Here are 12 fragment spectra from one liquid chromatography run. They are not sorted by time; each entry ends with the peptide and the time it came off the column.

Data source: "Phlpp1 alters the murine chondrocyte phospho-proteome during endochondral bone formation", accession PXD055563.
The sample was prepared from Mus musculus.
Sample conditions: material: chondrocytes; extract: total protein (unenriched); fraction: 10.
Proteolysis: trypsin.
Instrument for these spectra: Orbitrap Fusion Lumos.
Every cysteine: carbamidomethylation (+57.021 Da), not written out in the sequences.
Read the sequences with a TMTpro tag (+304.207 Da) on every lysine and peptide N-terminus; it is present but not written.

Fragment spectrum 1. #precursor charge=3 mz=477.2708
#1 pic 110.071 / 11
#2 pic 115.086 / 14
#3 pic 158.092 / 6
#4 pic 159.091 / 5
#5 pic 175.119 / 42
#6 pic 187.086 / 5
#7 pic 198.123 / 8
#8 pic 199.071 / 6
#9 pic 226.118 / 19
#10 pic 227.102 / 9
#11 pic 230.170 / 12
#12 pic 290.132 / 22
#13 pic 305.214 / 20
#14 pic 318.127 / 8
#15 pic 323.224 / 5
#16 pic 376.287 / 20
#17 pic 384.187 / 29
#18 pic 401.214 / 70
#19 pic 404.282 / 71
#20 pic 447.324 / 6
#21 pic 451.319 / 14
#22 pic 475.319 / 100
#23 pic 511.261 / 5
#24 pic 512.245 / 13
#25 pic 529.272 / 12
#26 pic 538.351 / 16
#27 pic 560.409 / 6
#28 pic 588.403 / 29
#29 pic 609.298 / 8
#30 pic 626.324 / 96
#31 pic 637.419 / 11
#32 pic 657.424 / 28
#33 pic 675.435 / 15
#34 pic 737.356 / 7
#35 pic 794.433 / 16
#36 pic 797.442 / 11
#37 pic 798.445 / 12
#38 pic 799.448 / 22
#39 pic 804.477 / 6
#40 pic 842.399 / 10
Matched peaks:
| m/z | ion |
|---|---|
| 175.12 | y1 |
| 401.21 | y3 |
| 529.27 | y4 |
| 626.32 | y5 |
| 842.40 | y7 |
| 404.28 | b1 |
| 475.32 | b2 |
| 588.40 | b3 |
| 675.44 | b4 |
| 804.48 | b5 |
| 158.09 | y1-17 |
| 384.19 | y3-17 |
| 511.26 | y4-18 |
| 512.25 | y4-17 |
| 609.30 | y5-17 |
| 737.36 | y6-18 |
| 657.42 | b4-18 |
| 376.29 | a1 |
| 447.32 | a2 |
| 560.41 | a3 |
| 198.12 | internal-PQ-28 |
| 226.12 | internal-PQ |
| 227.10 | internal-EP |
| 305.21 | intact tag |
Peptide call: VALSEPQPER
How sure: 99%
Elution time: 56.5 minutes

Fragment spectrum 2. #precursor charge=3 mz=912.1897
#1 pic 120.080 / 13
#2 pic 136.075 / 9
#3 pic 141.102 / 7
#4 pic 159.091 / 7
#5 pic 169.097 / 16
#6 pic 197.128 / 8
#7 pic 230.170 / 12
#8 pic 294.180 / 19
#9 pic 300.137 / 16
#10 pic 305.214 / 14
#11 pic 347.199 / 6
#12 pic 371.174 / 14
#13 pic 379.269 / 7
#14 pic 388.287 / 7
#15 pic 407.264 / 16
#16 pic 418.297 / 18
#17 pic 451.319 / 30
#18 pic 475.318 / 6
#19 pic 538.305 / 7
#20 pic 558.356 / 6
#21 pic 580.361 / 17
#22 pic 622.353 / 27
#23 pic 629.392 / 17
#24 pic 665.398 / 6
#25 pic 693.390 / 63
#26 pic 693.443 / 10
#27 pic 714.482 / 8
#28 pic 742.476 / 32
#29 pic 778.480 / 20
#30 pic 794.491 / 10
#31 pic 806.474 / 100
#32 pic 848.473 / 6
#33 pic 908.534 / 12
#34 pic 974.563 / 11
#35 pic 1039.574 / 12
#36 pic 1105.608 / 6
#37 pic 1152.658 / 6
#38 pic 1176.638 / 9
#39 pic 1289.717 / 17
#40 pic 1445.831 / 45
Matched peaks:
| m/z | ion |
|---|---|
| 451.32 | y1 |
| 580.36 | y2 |
| 693.44 | y3 |
| 794.49 | y4 |
| 908.53 | y5 |
| 1039.57 | y6 |
| 1152.66 | y7 |
| 1445.83 | y10 |
| 418.30 | b1 |
| 475.32 | b2 |
| 622.35 | b3 |
| 693.39 | b4 |
| 806.47 | b5 |
| 974.56 | b7 |
| 1105.61 | b8 |
| 1176.64 | b9 |
| 1289.72 | b10 |
| 558.36 | b3-64 |
| 629.39 | b4-64 |
| 742.48 | b5-64 |
| 665.40 | a4 |
| 778.48 | a5 |
| 141.10 | internal-PA-28 |
| 169.10 | internal-PA |
| 197.13 | internal-PV |
| 294.18 | internal-PPV |
| 300.14 | internal-PAM |
| 371.17 | internal-PAMA |
| 407.26 | internal-IPPV |
| 538.31 | internal-PPVIM |
| 305.21 | intact tag |
Peptide call: IGM(ox)AIPAMAIPPVIMNTLEK
How sure: 99%
Elution time: 128.6 minutes

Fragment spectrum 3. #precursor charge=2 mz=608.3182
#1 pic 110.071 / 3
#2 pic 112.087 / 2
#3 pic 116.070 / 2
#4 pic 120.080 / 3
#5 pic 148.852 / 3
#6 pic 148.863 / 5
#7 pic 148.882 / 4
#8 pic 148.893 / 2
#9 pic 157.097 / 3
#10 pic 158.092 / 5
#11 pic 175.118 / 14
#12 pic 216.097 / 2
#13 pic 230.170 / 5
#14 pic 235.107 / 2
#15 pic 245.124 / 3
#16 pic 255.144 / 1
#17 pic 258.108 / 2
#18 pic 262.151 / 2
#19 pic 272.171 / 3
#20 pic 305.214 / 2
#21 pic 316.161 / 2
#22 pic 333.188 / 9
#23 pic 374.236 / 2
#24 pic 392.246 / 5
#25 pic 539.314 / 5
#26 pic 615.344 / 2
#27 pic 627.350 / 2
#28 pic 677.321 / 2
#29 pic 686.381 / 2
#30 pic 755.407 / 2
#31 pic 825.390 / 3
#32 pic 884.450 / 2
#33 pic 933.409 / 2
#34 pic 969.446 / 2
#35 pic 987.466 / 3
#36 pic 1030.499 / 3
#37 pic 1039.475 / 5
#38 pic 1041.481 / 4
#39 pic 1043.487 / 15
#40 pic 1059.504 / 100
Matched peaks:
| m/z | ion |
|---|---|
| 175.12 | y1 |
| 262.15 | y2 |
| 333.19 | y3 |
| 677.32 | y6 |
| 392.25 | b1 |
| 539.31 | b2 |
| 158.09 | y1-17 |
| 245.12 | y2-17 |
| 316.16 | y3-17 |
| 112.09 | immonium R-17 |
| 120.08 | immonium F |
| 305.21 | intact tag |
Peptide call: SFSQEASR
How sure: 99%
Elution time: 36.7 minutes

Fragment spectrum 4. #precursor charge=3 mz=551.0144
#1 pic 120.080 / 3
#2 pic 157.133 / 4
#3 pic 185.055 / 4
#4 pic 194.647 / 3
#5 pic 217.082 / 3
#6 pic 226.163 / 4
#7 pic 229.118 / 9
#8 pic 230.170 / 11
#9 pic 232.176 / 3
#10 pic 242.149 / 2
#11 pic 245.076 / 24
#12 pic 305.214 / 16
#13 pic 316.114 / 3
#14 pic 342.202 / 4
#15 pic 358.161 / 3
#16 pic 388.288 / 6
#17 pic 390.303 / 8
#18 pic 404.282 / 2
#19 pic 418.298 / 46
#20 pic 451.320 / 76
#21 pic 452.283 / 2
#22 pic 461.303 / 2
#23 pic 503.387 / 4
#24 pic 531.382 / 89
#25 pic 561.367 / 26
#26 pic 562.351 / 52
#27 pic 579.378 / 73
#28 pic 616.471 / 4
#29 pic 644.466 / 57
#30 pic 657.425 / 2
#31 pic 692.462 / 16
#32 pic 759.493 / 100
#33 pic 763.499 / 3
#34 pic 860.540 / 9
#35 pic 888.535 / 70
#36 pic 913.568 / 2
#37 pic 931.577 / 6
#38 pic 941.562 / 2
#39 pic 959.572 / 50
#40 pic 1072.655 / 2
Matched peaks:
| m/z | ion |
|---|---|
| 451.32 | y1 |
| 226.16 | y1^2 |
| 579.38 | y2 |
| 692.46 | y3 |
| 763.50 | y4 |
| 418.30 | b1 |
| 531.38 | b2 |
| 644.47 | b3 |
| 759.49 | b4 |
| 888.54 | b5 |
| 959.57 | b6 |
| 1072.66 | b7 |
| 561.37 | y2-18 |
| 562.35 | y2-17 |
| 941.56 | b6-18 |
| 390.30 | a1 |
| 503.39 | a2 |
| 616.47 | a3 |
| 860.54 | a5 |
| 931.58 | a6 |
| 217.08 | internal-DE-28 |
| 229.12 | internal-ID |
| 242.15 | internal-IQ |
| 245.08 | internal-DE |
| 316.11 | internal-DEA |
| 342.20 | internal-LID |
| 358.16 | internal-IDE |
| 305.21 | intact tag |
Peptide call: LLIDEAIQK
How sure: 99%
Elution time: 100.4 minutes

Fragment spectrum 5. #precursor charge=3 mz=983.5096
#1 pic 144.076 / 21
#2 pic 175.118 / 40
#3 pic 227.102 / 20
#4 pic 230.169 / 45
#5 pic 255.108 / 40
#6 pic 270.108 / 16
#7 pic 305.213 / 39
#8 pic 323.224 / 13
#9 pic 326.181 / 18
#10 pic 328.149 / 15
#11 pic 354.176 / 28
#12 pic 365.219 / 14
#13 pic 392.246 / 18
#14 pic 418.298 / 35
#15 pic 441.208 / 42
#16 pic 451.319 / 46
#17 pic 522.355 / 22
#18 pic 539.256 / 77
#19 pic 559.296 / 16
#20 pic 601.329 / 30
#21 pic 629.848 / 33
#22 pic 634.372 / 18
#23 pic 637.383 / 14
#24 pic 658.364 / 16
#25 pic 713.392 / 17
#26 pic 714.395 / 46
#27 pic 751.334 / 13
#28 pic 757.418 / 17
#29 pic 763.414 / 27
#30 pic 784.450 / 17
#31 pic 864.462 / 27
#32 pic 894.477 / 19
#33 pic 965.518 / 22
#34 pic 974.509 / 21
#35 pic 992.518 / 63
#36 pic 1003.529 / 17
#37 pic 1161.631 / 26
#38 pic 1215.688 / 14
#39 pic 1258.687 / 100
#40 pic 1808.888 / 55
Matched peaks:
| m/z | ion |
|---|---|
| 175.12 | y1 |
| 601.33 | y5 |
| 757.42 | y7 |
| 894.48 | y8 |
| 965.52 | y9 |
| 1161.63 | y11 |
| 1258.69 | y12 |
| 629.85 | y12^2 |
| 418.30 | b1 |
| 634.37 | b3 |
| 763.41 | b4 |
| 864.46 | b5 |
| 992.52 | b6 |
| 974.51 | b6-18 |
| 227.10 | internal-PE |
| 328.15 | internal-PET |
| 365.22 | internal-PPVA |
| 559.30 | internal-PPVAHG |
| 305.21 | intact tag |
Peptide call: ISEETQPETEELPPVAHGVPITDR
How sure: 99%
Elution time: 81.6 minutes

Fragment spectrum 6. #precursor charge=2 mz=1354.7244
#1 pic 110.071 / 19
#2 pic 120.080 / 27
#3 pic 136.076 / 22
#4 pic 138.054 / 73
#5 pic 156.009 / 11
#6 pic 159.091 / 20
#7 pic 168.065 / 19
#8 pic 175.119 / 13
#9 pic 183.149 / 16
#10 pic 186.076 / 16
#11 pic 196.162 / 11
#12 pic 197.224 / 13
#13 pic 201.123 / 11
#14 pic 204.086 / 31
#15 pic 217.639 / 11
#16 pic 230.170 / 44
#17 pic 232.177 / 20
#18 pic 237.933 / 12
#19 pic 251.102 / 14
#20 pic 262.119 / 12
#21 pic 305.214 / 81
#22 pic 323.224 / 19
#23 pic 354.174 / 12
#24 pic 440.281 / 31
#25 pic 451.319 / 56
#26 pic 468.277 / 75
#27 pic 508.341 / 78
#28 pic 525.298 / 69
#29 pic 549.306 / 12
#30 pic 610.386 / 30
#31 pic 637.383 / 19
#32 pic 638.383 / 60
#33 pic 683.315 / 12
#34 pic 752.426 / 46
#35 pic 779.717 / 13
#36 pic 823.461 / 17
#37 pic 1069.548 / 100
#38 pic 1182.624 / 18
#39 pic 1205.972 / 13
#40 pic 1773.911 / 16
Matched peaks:
| m/z | ion |
|---|---|
| 451.32 | y1 |
| 508.34 | y2 |
| 637.38 | y3 |
| 823.46 | y4 |
| 468.28 | b1 |
| 525.30 | b2 |
| 638.38 | b3 |
| 752.43 | b4 |
| 1069.55 | b7 |
| 1182.62 | b8 |
| 440.28 | a1 |
| 610.39 | a3 |
| 201.12 | internal-TV |
| 120.08 | immonium F |
| 136.08 | immonium Y |
| 159.09 | immonium W |
| 305.21 | intact tag |
Peptide call: YGINTTDIFQTVDLWEGK
How sure: 99%
Elution time: 124.6 minutes

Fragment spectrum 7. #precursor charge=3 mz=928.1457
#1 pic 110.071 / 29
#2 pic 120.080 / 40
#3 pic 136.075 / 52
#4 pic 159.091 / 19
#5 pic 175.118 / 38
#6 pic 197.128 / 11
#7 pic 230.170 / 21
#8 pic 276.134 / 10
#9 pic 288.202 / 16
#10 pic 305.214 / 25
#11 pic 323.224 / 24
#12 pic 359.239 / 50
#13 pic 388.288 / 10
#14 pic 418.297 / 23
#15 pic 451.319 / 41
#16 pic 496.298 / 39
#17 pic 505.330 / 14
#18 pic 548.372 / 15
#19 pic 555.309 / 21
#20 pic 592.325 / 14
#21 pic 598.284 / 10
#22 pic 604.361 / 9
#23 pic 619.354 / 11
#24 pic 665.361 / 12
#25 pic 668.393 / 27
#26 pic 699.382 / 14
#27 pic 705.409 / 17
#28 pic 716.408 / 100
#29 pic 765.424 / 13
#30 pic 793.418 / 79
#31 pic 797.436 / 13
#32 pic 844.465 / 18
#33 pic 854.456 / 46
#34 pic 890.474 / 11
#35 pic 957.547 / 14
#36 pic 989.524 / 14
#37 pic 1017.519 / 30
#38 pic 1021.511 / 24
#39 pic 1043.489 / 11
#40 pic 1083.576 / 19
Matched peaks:
| m/z | ion |
|---|---|
| 175.12 | y1 |
| 619.35 | y5 |
| 716.41 | y6 |
| 844.47 | y7 |
| 957.55 | y8 |
| 418.30 | b1 |
| 505.33 | b2 |
| 665.36 | b3 |
| 793.42 | b4 |
| 890.47 | b5 |
| 1021.51 | b6 |
| 699.38 | y6-17 |
| 765.42 | a4 |
| 120.08 | immonium F |
| 305.21 | intact tag |
Peptide call: LSCQPMLSVDDFQLQPPVTFR
How sure: 99%
Elution time: 117.8 minutes

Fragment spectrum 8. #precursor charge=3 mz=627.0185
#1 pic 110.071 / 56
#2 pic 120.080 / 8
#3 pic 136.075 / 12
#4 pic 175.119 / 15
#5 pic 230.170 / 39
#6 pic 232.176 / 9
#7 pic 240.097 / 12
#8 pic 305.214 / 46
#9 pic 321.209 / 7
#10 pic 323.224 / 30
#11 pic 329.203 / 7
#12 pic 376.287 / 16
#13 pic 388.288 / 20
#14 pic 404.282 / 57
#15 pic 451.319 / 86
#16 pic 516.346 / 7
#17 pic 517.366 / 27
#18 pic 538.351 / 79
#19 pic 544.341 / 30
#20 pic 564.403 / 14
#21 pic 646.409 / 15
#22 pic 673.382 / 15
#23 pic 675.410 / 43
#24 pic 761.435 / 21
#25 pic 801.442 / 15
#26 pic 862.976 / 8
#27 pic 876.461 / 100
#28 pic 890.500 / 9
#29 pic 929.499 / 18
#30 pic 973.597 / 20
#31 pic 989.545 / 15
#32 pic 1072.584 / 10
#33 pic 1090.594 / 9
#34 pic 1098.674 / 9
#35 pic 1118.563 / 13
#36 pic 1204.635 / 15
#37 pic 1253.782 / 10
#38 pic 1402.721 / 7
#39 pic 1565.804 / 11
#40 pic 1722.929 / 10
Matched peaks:
| m/z | ion |
|---|---|
| 451.32 | y1 |
| 538.35 | y2 |
| 675.41 | y3 |
| 890.50 | y5 |
| 404.28 | b1 |
| 517.37 | b2 |
| 646.41 | b3 |
| 761.44 | b4 |
| 876.46 | b5 |
| 989.55 | b6 |
| 1090.59 | b7 |
| 1204.64 | b8 |
| 329.20 | y3-18^2 |
| 1072.58 | b7-18 |
| 376.29 | a1 |
| 110.07 | immonium H |
| 305.21 | intact tag |
Peptide call: VLEDDITNHSK
How sure: 99%
Elution time: 65.9 minutes

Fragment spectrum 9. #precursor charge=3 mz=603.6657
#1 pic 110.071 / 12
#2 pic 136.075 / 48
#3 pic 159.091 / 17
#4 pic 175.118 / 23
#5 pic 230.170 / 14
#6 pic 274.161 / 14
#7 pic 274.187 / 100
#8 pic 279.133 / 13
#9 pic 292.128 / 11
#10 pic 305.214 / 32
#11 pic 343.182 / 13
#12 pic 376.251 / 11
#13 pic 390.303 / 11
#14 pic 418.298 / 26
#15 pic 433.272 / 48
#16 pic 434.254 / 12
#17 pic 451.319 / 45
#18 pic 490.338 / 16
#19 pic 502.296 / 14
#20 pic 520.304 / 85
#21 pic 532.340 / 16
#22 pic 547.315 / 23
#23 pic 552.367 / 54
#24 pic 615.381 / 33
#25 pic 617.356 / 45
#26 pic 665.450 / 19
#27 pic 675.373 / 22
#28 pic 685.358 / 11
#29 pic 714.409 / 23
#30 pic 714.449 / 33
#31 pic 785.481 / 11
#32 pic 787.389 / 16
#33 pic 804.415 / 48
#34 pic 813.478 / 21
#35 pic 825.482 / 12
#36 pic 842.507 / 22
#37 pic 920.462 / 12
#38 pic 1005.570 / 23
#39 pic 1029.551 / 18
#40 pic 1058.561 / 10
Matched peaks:
| m/z | ion |
|---|---|
| 175.12 | y1 |
| 274.19 | y2 |
| 502.30 | y4 |
| 615.38 | y5 |
| 714.45 | y6 |
| 842.51 | y7 |
| 1005.57 | y8 |
| 433.27 | b1 |
| 547.32 | b2 |
| 675.37 | b3 |
| 804.42 | b4 |
| 825.48 | y7-17 |
| 787.39 | b4-17 |
| 292.13 | internal-YQ |
| 136.08 | immonium Y |
| 305.21 | intact tag |
Peptide call: QNQEYQVLLDVR
How sure: 99%
Elution time: 87.9 minutes

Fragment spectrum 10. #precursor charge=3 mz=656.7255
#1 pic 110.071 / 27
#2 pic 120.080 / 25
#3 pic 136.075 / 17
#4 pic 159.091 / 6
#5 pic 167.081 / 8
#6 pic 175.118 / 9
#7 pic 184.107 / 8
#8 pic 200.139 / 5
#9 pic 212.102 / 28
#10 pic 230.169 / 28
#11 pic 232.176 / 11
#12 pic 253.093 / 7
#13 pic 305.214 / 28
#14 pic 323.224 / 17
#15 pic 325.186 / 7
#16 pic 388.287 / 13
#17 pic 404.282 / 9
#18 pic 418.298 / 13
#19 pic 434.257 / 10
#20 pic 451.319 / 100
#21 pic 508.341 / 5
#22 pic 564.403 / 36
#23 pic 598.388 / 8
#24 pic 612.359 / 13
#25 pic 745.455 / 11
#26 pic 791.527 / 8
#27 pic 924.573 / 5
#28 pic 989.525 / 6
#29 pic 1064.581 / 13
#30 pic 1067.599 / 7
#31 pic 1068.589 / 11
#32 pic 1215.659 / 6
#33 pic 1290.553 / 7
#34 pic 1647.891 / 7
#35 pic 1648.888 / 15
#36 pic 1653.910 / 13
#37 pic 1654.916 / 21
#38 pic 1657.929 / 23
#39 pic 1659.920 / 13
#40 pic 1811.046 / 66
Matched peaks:
| m/z | ion |
|---|---|
| 451.32 | y1 |
| 598.39 | y2 |
| 745.46 | y3 |
| 989.53 | y5 |
| 434.26 | b1 |
| 612.36 | b5^2 |
| 120.08 | immonium F |
| 305.21 | intact tag |
Peptide call: EKLEDFFK
How sure: 99%
Elution time: 94.5 minutes

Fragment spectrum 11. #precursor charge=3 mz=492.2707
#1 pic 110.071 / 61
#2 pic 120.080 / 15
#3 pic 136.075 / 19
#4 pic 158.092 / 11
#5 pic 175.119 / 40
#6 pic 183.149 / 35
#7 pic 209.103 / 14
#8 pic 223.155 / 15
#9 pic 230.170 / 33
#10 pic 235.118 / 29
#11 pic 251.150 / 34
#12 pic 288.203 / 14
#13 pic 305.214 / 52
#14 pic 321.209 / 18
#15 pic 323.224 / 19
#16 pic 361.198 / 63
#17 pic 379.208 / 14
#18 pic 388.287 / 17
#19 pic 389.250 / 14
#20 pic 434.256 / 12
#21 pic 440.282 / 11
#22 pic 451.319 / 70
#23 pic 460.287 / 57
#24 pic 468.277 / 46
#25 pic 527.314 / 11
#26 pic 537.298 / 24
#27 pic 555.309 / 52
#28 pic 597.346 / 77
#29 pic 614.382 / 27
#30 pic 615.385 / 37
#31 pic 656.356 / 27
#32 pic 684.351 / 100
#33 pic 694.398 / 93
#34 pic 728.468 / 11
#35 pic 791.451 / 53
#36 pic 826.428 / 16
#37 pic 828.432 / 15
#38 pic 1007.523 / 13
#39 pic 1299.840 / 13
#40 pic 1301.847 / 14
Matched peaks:
| m/z | ion |
|---|---|
| 175.12 | y1 |
| 389.25 | y3 |
| 460.29 | y4 |
| 597.35 | y5 |
| 694.40 | y6 |
| 791.45 | y7 |
| 1007.52 | y9 |
| 468.28 | b1 |
| 555.31 | b2 |
| 684.35 | b3 |
| 158.09 | y1-17 |
| 537.30 | b2-18 |
| 440.28 | a1 |
| 527.31 | a2 |
| 656.36 | a3 |
| 209.10 | internal-HA |
| 235.12 | internal-PH |
| 110.07 | immonium H |
| 136.08 | immonium Y |
| 305.21 | intact tag |
Peptide call: YSEPPHALTR
How sure: 99%
Elution time: 44.7 minutes

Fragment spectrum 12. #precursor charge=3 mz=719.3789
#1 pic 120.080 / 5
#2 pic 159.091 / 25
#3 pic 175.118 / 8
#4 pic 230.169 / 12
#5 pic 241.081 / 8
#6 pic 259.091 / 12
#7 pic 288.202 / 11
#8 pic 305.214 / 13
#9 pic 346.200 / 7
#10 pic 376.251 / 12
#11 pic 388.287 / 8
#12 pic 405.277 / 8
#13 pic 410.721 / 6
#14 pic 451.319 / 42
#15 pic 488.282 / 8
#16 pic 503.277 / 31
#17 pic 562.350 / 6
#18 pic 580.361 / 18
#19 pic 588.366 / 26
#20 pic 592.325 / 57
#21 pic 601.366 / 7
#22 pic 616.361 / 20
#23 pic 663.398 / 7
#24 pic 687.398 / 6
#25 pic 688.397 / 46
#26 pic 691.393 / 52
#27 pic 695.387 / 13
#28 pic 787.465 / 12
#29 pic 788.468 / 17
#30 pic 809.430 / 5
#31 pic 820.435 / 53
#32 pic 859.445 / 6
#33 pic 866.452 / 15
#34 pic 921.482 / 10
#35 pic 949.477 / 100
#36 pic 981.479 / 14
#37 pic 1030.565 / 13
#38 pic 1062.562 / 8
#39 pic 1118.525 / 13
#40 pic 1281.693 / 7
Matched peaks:
| m/z | ion |
|---|---|
| 451.32 | y1 |
| 580.36 | y2 |
| 695.39 | y3 |
| 809.43 | y4 |
| 866.45 | y5 |
| 981.48 | y6 |
| 376.25 | b1 |
| 592.33 | b3 |
| 691.39 | b4 |
| 820.44 | b5 |
| 949.48 | b6 |
| 1062.56 | b7 |
| 562.35 | y2-18 |
| 663.40 | a4 |
| 921.48 | a6 |
| 241.08 | internal-EE-18 |
| 259.09 | internal-EE |
| 305.21 | intact tag |
Peptide call: ASEVEEILDGNDEK
How sure: 99%
Elution time: 96.2 minutes